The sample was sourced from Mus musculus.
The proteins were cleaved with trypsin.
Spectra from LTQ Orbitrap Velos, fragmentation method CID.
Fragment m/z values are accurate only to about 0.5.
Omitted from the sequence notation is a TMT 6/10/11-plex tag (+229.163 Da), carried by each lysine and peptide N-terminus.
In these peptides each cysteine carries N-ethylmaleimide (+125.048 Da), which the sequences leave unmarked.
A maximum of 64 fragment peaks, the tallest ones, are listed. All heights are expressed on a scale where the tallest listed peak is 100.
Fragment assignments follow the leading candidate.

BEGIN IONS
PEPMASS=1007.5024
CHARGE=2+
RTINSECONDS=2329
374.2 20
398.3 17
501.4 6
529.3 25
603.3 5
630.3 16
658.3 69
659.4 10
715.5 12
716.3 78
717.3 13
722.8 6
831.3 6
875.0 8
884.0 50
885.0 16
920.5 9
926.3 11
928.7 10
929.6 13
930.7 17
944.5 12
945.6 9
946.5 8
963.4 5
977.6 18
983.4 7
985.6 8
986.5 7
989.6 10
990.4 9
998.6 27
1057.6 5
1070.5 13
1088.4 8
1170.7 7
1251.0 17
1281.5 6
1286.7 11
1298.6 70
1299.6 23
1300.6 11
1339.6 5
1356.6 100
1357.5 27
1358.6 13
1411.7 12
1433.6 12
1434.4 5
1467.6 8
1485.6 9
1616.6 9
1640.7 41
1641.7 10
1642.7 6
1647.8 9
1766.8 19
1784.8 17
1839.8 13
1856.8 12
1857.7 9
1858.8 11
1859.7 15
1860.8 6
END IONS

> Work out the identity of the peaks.
* 374.2 = y4
* 603.3 = y7 +GGD
* 716.3 = y8 +L
* 831.3 = y9 +D
* 944.5 = y10 +L
* 1088.4 = y12 +GS
* 1356.6 = y15 +PGN
* 1485.6 = y16 +E
* 1616.6 = y17 +M
* 398.3 = b2 +PA
* 529.3 = b3 +M
* 658.3 = b4 +E
* 926.3 = b7 +PGN
* 983.4 = b8 +G
* 1070.5 = b9 +S
* 1298.6 = b11 +LD
* 1411.7 = b12 +L
* 1640.7 = b15 +GGD
* 1839.8 = b18 +AAG
* 1339.6 = y15-NH3
* 1467.6 = y16-H2O
* 1281.5 = b11-NH3
* 501.4 = a3
* 630.3 = a4 or y14++
* 998.6 = p-H2O++
* 659.4 = b4 iso1
* 717.3 = y8 iso1
* 945.6 = y10 iso1
* 1299.6 = b11 iso1
* 1357.5 = y15 iso1
* 1641.7 = b15 iso1

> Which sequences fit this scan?
* PAMEPGNGSLDLGGDAAGR (near certain, 99%)

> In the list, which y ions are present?
y4, y7, y8, y9, y10, y12, y15, y16 and y17.

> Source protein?
Heterogeneous nuclear ribonucleoprotein U (Hnrnpu, Q8VEK3), residues 50 to 68.

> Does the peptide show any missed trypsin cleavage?
No missed cleavages.

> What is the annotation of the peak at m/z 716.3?
At m/z 716.3: y8, corresponding to the last 8 residues (LGGDAAGR), charge 1+.